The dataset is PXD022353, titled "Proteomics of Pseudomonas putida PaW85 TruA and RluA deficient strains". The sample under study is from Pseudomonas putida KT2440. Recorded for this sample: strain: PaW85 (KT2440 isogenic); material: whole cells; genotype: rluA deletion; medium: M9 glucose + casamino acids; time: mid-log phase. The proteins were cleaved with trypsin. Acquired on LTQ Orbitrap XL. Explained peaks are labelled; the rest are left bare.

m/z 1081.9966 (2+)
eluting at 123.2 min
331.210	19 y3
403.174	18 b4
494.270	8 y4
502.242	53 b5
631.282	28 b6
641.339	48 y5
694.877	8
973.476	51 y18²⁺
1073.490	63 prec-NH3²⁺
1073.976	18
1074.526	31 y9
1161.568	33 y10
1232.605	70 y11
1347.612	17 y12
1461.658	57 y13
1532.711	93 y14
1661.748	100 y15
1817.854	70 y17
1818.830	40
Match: GC(+57.02)KGVEANDASGNYVFYGVR, 99%
Calculated mass: 2161.9851 Da; Mass error: -3.0 ppm; Bonds covered: 13 of 19; From protein: Transketolase (tktA, Q88D62); Protein positions: 391-410; Organism: Pseudomonas putida; Precursor neutral mass: 2161.979 Da